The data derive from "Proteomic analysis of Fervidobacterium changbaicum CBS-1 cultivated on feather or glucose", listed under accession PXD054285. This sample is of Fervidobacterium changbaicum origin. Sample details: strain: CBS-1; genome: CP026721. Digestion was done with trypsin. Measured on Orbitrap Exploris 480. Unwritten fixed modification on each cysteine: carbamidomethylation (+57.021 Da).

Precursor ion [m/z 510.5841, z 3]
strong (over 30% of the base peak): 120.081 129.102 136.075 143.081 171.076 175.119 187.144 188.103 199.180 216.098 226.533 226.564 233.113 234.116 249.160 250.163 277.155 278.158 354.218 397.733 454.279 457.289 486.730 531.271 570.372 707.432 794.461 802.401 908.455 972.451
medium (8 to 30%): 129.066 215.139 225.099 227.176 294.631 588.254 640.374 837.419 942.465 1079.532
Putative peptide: NTQTIAEALHEM(ox)R
Posterior probability: 0.90
Modifications: oxidation on M12
Molecular formula: C62H104N20O23S
Calculated monoisotopic mass: 1528.7304 Da
Explained intensity: 23%
Cleavages seen: 5 of 12
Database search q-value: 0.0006
Source protein: CBS domain-containing protein (CBS1_05040, A0ABX5QRR9)
Location: 16-28
Species: Fervidobacterium changbaicum
Precursor neutral mass: 1528.730 Da
Stretches of unproven order: N1-T2, Q3-I5, A6-L9, E11-M12
Peak labels:
* 175.119 = y1
* 188.103 = a2
* 216.098 = b2
* 294.631 = y4++
* 486.730 = y8++
* 531.271 = b10-H2O++
* 588.254 = y4
* 837.419 = y7-CH4SO
* 908.455 = y8-CH4SO
* 972.451 = y8
* 1079.532 = b10